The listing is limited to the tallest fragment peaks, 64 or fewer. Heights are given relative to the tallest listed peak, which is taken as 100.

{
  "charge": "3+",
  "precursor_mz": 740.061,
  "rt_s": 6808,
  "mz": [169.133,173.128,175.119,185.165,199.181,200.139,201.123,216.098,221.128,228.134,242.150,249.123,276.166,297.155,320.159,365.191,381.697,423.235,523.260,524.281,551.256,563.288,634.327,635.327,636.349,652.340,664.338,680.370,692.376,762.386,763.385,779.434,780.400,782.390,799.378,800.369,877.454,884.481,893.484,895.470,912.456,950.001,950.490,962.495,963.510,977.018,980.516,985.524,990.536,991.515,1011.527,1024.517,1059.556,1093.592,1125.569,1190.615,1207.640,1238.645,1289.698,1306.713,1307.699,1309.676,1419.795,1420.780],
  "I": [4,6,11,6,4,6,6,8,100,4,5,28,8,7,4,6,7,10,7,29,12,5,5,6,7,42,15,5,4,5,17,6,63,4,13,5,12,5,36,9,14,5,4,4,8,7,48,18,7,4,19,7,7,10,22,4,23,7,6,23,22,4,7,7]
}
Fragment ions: 175.119: y1, 276.166: y2, 423.235: y3, 524.281: y4, 652.340: y5, 780.400: y6, 893.484: y7, 980.516: y8, 1093.592: y9, 1207.640: y10, 1306.713: y11, 1419.795: y12, 950.001: y16(2+), 985.524: y17(2+), 249.123: b2, 320.159: b3, 799.378: b7, 912.456: b8, 1011.527: b9, 1125.569: b10, 563.288: b10(2+), 1238.645: b11, 634.327: y5-18, 762.386: y6-18, 381.697: y6-18(2+), 962.495: y8-18, 1190.615: y10-17, 977.018: y17-17(2+), 221.128: a2, 173.128: int LS-28, 200.139: int LN-28, 201.123: int LS, 228.134: int LN, 242.150: int LQ, 365.191: int LNH
Matches:
1. TFADLNHIVNLSLQQTFTR (very strong)
Theoretical neutral mass: 2217.1542 Da; Bond coverage: 14 of 18

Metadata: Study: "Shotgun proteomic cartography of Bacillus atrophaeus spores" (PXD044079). Species: Bacillus atrophaeus ATCC 9372. Recorded for this sample: strain: ATCC 9372; material: spores; extract: SDS-PAGE single band, trypsin digest. The digesting enzyme was trypsin. Analysis was carried out on Q Exactive HF.